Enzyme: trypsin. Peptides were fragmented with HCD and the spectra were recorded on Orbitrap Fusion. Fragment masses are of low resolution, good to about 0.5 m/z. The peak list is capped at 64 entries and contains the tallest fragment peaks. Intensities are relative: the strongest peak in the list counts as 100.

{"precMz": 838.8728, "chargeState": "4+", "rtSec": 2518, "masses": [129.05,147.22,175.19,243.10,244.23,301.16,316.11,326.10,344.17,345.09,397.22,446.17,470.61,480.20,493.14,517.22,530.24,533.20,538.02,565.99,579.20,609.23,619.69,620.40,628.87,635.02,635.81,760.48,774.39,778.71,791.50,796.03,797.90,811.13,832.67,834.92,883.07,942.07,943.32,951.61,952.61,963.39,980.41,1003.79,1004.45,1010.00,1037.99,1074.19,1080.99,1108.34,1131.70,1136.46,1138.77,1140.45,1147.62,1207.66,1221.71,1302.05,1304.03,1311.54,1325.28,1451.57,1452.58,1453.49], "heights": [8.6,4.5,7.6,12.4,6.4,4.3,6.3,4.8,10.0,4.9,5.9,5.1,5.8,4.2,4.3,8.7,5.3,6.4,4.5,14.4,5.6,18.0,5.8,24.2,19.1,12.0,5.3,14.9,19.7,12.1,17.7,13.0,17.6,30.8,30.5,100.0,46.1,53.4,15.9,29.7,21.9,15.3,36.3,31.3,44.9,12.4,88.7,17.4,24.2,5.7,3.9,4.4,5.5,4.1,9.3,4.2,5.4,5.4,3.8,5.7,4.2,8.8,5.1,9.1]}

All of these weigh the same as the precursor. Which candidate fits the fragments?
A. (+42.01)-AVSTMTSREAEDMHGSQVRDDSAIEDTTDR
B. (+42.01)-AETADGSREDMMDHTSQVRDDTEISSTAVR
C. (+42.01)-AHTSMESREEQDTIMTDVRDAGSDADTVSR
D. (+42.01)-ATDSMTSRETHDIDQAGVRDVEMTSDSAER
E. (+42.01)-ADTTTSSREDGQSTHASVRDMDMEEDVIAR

B, (+42.01)-AETADGSREDMMDHTSQVRDDTEISSTAVR. Tally of matched b and y ions: 12 for A, 24 for B, 4 for C, 2 for D and 6 for E.

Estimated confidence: confident
Peak assignments: [(175.19, "y1"), (243.10, "b2"), (316.11, "a3"), (326.10, "b3-H2O"), (344.17, "b3"), (397.22, "b4-H2O"), (446.17, "y4"), (480.20, "b9 2+"), (530.24, "b5"), (533.20, "y5"), (620.40, "y6"), (635.02, "y17 3+"), (760.48, "y20 3+"), (832.67, "y15 2+"), (883.07, "y16 2+"), (942.07, "y25 3+"), (951.61, "y17 2+"), (963.39, "y9"), (980.41, "y26 3+"), (1003.79, "y27 3+ or b27 3+"), (1074.19, "b10 or y19 2+"), (1451.57, "b13"), (1452.58, "b13 isotope")]